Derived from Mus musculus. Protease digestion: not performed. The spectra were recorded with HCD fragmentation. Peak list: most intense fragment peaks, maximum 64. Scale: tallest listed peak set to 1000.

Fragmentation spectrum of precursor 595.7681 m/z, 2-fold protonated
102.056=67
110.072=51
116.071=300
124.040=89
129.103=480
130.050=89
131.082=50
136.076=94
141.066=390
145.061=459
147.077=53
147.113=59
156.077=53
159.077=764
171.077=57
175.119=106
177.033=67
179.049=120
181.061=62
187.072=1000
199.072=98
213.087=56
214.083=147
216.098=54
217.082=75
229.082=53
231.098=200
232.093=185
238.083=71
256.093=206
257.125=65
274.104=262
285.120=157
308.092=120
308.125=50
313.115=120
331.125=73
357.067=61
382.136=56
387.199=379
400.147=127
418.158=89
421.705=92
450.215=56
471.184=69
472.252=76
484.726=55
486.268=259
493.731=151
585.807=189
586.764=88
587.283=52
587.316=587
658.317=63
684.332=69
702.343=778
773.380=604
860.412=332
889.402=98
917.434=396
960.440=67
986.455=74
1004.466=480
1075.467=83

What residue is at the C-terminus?
Proline, P.

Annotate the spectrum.
116.071 [y1] | 231.098 [y2] | 387.199 [y3] | 486.268 [y4] | 587.316 [y5] | 702.343 [y6] | 773.380 [y7] | 860.412 [y8] | 917.434 [y9] | 1004.466 [y10] | 187.072 [b2] | 274.104 [b3] | 331.125 [b4] | 418.158 [b5] | 960.440 [b10] | 1075.467 [b11] | 213.087 [y2-H2O] | 684.332 [y6-H2O] | 421.705 [y8-H2O^2] | 450.215 [y9-H2O^2] | 986.455 [y10-H2O] | 493.731 [y10-H2O^2] | 256.093 [b3-H2O] | 313.115 [b4-H2O] | 400.147 [b5-H2O] | 471.184 [b6-H2O] | 159.077 [a2] | 586.764 [precursor-H2O^2] | 145.061 [internal SG] | 199.072 [internal ES-H2O] | 214.083 [internal SGS-H2O] | 216.098 [internal GSA] | 217.082 [internal ES] | 232.093 [internal SGS] | 472.252 [internal DTVR] | 102.056 [E immonium]

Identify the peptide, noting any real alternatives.
GESGSADTVRDP, probability 99%

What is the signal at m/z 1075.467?
m/z 1075.467 = b11; the first 11 residues (GESGSADTVRD), charge 1+.

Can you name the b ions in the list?
b2, b3, b4, b5, b10 and b11.

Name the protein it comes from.
Catalase (Cat, P24270), residues 118 to 129 (shared; other genes: 1).

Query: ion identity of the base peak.
That's b2 at m/z 187.072, in other words the first 2 residues (GE), charge 1+.